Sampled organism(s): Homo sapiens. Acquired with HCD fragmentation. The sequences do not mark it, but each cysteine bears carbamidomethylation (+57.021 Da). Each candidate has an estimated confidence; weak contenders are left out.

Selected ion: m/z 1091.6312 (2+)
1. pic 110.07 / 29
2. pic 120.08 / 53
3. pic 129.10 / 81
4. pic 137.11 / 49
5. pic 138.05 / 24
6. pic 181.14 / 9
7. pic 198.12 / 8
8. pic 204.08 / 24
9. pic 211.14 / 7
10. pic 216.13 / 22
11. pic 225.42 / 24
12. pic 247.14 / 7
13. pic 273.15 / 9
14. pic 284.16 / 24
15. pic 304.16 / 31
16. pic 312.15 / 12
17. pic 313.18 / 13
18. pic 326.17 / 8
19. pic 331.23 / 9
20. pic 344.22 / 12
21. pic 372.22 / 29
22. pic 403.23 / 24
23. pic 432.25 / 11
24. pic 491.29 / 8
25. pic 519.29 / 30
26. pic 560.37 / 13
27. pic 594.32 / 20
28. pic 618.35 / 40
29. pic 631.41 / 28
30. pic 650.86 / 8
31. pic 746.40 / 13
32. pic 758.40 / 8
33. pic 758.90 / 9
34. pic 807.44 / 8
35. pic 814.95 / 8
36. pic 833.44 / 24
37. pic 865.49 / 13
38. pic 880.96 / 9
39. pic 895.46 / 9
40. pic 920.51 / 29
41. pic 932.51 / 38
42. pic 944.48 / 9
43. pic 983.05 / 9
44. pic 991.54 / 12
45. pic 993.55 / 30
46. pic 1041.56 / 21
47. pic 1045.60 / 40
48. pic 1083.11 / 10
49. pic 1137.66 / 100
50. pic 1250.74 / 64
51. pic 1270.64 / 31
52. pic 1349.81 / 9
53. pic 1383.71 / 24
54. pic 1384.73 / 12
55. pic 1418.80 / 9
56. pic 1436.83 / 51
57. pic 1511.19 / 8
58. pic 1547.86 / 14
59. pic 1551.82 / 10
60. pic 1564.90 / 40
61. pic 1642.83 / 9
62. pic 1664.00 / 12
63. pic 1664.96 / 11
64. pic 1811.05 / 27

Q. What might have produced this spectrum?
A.
1. SKGVFVQSVLPYFVATKLAK: 0.99

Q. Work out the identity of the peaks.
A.
imm(F)	120.08
y1-H2O	129.10
b2-H2O	198.12
internal-LP	211.14
b2	216.13
internal-VF	247.14
b3	273.15
internal-GVF	304.16
y3	331.23
a4	344.22
b4	372.22
internal-GVFV	403.23
internal-KGVF	432.25
a5	491.29
b5	519.29
y5	560.37
b6	618.35
y6	631.41
b7	746.40
b8	833.44
b9	932.51
b18 2+	983.05
b10	1045.60
parent-NH3 2+	1083.11
y10	1137.66
y11	1250.74
y12	1349.81
y13	1436.83
y14-NH3	1547.86
b14	1551.82
y14	1564.90
y16	1811.05